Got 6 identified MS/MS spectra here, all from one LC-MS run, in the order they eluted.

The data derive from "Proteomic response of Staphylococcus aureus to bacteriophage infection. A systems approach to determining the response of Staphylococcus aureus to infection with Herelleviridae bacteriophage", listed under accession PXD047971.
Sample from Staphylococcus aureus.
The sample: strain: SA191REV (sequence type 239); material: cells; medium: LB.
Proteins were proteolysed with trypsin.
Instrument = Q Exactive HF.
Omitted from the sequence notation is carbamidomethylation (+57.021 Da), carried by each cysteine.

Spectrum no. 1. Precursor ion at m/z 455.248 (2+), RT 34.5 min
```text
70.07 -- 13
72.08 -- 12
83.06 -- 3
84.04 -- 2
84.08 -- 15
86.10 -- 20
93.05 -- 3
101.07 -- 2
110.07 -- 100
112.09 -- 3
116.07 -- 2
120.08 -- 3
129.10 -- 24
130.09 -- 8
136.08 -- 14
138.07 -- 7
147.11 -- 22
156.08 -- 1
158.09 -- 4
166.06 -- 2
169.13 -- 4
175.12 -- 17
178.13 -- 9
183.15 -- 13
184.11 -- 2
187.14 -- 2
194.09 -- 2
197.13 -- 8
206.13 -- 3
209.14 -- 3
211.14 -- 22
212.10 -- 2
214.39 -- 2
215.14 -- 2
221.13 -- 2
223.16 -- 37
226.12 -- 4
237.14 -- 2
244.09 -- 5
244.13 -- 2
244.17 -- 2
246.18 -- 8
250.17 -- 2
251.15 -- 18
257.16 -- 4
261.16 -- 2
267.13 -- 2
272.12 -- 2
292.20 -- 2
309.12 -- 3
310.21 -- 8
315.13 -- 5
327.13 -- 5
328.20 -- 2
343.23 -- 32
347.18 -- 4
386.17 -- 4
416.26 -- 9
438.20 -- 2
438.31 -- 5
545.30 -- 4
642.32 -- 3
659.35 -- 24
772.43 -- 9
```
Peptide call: HLQDIQR (confidence 90%)
Monoisotopic mass: 908.4828 Da; Bond coverage: 4 of 6
Fragment ions: 175.12 is y1; 416.26 is y3; 659.35 is y5; 772.43 is y6; 251.15 is b2; 158.09 is y1-NH3; 642.32 is y5-NH3; 223.16 is a2; 244.09 is int(QD); 84.04 is imm. Q-NH3; 86.10 is imm. L/I; 101.07 is imm. Q; 110.07 is imm. H; 112.09 is imm. R-NH3

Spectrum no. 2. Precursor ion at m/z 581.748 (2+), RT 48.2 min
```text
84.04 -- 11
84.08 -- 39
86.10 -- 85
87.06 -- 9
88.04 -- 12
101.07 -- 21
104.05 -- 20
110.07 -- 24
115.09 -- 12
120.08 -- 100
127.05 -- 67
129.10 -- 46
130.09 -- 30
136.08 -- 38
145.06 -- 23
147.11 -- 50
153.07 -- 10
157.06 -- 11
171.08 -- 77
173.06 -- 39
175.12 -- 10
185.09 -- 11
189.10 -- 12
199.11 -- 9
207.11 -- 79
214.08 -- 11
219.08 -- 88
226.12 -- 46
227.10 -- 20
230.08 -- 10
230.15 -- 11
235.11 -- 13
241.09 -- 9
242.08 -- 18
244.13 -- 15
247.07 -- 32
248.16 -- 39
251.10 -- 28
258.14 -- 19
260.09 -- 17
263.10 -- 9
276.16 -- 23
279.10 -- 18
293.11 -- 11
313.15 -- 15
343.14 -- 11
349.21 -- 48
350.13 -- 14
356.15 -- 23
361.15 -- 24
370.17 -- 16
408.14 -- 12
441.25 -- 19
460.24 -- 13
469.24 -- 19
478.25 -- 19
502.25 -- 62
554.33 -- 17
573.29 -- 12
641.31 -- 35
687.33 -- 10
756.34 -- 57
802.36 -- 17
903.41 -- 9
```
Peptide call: GDSFDYETTK (confidence 99%)
Monoisotopic mass: 1161.4826 Da; Bond coverage: 8 of 9
Fragment ions: 147.11 is y1; 248.16 is y2; 349.21 is y3; 478.25 is y4; 641.31 is y5; 756.34 is y6; 903.41 is y7; 173.06 is b2; 260.09 is b3; 129.10 is y1-H2O; 130.09 is y1-NH3; 230.15 is y2-H2O; 460.24 is y4-H2O; 242.08 is b3-H2O; 145.06 is a2; 350.13 is int(DSF); 408.14 is int(DYE); 84.04 is imm. E-H2O; 84.08 is imm. K-NH3; 88.04 is imm. D; 120.08 is imm. F; 136.08 is imm. Y

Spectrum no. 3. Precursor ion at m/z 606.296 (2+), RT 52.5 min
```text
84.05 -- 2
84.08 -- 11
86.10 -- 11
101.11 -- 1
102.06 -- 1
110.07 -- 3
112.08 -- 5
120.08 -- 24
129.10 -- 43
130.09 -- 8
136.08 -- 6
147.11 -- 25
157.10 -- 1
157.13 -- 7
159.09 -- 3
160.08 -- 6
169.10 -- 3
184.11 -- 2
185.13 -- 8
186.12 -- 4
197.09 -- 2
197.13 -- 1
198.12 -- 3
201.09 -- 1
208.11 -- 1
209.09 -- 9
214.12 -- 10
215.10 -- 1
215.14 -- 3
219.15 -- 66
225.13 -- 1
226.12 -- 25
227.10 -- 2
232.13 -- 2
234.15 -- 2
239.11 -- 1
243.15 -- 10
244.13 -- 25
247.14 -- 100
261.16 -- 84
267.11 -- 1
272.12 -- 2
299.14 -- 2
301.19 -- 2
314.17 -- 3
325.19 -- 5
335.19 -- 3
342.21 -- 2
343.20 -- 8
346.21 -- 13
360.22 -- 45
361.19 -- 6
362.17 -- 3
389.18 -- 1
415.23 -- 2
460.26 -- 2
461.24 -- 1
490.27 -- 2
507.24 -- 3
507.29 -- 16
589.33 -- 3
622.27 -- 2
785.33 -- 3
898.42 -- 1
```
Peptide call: LAEIYDGDTSK (confidence 90%)
Monoisotopic mass: 1210.5717 Da; Bond coverage: 8 of 10
Fragment ions: 147.11 is y1; 234.15 is y2; 335.19 is y3; 507.24 is y5; 622.27 is y6; 785.33 is y7; 898.42 is y8; 185.13 is b2; 314.17 is b3; 129.10 is y1-H2O; 130.09 is y1-NH3; 157.13 is a2; 84.05 is imm. E-H2O; 84.08 is imm. K-NH3; 86.10 is imm. L/I; 101.11 is imm. K; 102.06 is imm. E; 136.08 is imm. Y

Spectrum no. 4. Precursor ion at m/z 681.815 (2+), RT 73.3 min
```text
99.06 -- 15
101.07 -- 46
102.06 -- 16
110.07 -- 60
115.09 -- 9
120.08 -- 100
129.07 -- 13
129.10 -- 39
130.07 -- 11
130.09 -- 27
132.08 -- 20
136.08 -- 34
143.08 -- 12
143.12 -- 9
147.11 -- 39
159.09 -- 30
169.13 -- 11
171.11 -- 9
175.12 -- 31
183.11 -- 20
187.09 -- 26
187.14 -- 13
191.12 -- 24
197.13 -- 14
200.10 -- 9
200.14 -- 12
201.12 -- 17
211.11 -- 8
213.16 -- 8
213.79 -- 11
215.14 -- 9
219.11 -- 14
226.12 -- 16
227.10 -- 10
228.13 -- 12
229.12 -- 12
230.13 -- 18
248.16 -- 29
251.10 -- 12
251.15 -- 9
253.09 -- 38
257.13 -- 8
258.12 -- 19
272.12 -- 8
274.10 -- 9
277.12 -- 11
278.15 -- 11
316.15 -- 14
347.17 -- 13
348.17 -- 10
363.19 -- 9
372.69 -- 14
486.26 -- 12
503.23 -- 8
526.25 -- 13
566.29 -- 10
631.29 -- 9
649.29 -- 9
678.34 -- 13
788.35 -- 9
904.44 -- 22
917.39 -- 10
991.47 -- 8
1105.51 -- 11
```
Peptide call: AWNSPEMIMQR (confidence 90%)
Monoisotopic mass: 1361.6220 Da; Bond coverage: 5 of 10
Fragment ions: 175.12 is y1; 678.34 is y5; 904.44 is y7; 991.47 is y8; 1105.51 is y9; 258.12 is b2; 230.13 is a2; 101.07 is imm. Q; 102.06 is imm. E; 159.09 is imm. W

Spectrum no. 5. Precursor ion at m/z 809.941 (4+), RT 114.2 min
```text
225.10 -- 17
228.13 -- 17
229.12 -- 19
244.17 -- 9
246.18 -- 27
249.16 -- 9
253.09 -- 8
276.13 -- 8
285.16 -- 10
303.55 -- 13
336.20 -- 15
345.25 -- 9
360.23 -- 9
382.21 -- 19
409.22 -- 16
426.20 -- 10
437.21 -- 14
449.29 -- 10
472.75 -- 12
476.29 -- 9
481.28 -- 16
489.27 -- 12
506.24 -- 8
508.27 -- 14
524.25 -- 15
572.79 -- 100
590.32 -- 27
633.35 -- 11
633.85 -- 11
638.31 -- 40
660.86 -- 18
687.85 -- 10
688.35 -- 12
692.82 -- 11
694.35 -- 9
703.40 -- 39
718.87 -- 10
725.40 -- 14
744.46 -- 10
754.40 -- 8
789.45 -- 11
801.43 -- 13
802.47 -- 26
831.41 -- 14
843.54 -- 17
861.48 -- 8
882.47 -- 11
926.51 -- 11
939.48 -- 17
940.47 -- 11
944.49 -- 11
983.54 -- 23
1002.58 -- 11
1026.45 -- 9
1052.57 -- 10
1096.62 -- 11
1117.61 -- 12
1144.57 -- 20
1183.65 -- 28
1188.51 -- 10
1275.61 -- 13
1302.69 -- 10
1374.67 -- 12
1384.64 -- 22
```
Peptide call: NIPGVQVTTAQGLNVLDITNADSLVITEAAAK (confidence 90%)
Monoisotopic mass: 3235.7300 Da; Bond coverage: 11 of 31
Fragment ions: 360.23 is y4; 489.27 is y5; 590.32 is y6; 703.40 is y7; 802.47 is y8; 1002.58 is y10; 1117.61 is y11; 1302.69 is y13; 228.13 is b2; 382.21 is b4; 481.28 is b5; 285.16 is int(GVQ)

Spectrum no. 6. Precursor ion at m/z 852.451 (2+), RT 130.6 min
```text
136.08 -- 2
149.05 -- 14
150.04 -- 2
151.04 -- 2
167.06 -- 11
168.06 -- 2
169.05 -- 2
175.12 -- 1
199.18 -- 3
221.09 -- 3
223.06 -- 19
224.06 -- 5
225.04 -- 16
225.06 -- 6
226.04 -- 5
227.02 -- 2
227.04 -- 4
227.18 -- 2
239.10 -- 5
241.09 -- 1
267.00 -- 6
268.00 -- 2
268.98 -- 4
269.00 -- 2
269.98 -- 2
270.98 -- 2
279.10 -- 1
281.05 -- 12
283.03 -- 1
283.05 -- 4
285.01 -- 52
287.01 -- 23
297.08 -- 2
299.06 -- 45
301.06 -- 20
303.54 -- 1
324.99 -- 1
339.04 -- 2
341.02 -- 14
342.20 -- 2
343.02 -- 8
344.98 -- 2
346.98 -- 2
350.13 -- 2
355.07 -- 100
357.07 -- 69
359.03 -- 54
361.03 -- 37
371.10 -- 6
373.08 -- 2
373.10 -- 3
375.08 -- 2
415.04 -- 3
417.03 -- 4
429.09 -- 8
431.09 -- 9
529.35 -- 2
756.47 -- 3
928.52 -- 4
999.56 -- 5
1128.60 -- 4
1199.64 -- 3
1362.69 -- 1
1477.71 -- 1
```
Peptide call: LLDYAEAGDNIGALLR (confidence 90%)
Monoisotopic mass: 1702.8890 Da; Bond coverage: 9 of 15
Fragment ions: 175.12 is y1; 529.35 is y5; 756.47 is y7; 928.52 is y9; 999.56 is y10; 1128.60 is y11; 1199.64 is y12; 1362.69 is y13; 227.18 is b2; 342.20 is b3; 199.18 is a2; 136.08 is imm. Y